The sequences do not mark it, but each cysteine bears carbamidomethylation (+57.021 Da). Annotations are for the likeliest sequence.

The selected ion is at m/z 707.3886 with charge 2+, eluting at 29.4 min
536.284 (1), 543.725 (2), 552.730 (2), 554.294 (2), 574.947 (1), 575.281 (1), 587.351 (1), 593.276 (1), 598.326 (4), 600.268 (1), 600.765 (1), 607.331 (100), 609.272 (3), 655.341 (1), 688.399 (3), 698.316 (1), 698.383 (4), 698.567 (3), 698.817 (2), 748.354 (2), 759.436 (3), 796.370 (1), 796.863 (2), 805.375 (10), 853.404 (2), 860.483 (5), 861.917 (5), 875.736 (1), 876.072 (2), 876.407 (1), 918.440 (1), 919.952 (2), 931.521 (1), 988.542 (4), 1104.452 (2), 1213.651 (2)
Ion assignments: 536.284 -> b6-H2O, 554.294 -> b6, 587.351 -> y5, 598.326 -> y12-H2O++, 607.331 -> y12++, 655.341 -> b7, 688.399 -> y6, 698.383 -> precursor-H2O++, 759.436 -> y7, 860.483 -> y8, 931.521 -> y9, 988.542 -> y10, 1213.651 -> y12
Peptide candidates:
* SLPQGATATDLALR: 0.99
Modified residues: none | Chemical formula: C60H104N18O21 | Calculated mass: 1412.7623 Da | Mass error: +0.2 ppm | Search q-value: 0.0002 | Observed mass: 1412.763 Da

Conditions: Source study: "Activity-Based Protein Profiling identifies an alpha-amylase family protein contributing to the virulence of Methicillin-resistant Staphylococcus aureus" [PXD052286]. Source organism: Staphylococcus aureus. The sample: strain: USA300 JE2; material: cells; medium: tryptic soy agar with 100 mM MgCl2; time: 24 h growth; extract: streptavidin enrichment of probe-labelled proteins. Protein digestion was performed with trypsin. The spectra come from LTQ Orbitrap, and fragmentation was by CID.